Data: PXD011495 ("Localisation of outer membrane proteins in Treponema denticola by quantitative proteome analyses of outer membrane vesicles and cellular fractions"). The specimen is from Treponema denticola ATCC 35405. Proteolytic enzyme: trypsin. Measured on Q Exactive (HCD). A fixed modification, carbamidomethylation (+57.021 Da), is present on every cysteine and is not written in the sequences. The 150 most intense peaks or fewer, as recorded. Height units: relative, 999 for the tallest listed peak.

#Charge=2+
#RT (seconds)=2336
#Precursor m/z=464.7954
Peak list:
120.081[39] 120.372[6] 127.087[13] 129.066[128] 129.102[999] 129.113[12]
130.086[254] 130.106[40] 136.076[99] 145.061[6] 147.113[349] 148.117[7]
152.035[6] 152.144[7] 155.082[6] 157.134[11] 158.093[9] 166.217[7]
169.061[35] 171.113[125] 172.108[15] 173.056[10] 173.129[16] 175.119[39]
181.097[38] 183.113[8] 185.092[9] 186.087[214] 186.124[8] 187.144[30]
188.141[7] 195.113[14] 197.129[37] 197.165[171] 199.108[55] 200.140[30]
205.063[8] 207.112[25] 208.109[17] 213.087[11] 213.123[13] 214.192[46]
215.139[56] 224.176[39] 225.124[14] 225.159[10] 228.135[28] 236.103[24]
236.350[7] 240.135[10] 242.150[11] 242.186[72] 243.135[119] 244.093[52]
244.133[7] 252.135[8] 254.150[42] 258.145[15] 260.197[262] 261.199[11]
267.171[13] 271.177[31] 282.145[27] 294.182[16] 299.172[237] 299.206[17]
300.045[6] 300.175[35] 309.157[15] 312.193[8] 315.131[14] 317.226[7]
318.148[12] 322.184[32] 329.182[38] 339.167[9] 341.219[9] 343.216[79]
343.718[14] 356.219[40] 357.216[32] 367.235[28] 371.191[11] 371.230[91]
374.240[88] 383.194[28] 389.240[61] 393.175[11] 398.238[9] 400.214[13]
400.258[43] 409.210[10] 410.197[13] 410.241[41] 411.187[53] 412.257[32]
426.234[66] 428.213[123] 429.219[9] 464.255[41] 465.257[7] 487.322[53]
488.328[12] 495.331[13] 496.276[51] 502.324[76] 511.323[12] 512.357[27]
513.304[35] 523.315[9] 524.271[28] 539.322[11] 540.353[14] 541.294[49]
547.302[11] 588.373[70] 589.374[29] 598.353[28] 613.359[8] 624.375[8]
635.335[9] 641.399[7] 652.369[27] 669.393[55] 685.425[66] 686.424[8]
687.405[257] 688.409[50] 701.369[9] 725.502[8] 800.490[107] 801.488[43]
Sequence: KIGQLELK
Probability: 99%
PTMs: none
Molecular formula: C42H77N11O12
Calculated monoisotopic mass: 927.5753 Da
Share of listed intensity explained: 54%
Bonds covered: 7 of 7
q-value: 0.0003
Source protein: Iron compound ABC transporter, periplasmic iron compound-binding protein, putative (TDE_0748, Q73PP9)
Organism: Treponema denticola
Precursor neutral mass: 927.576 Da
Ion assignments: 129.102: y(1)-H2O | 130.086: y(1)-NH3 | 130.106: y(1)-H2O M+1 | 147.113: y(1) | 148.117: y(1) M+1 | 214.192: a(2) | 224.176: b(2)-H2O | 225.159: b(2)-NH3 | 242.186: b(2) | 260.197: y(2) | 261.199: y(2) M+1 | 299.172: internal-IGQ | 299.206: b(3) | 300.175: internal-IGQ M+1 | 356.219: internal-LEL | 371.191: internal-QLE | 371.230: y(3)-H2O | 389.240: y(3) | 410.241: b(4)-NH3 | 412.257: internal-IGQL | 428.213: internal-GQLE | 429.219: internal-GQLE M+1 | 502.324: y(4) | 512.357: a(5) | 540.353: b(5) | 613.359: y(5)-NH3 | 641.399: a(6) | 652.369: b(6)-NH3 | 669.393: b(6) | 687.405: y(6) | 688.409: y(6) M+1 | 800.490: y(7) | 801.488: y(7) M+1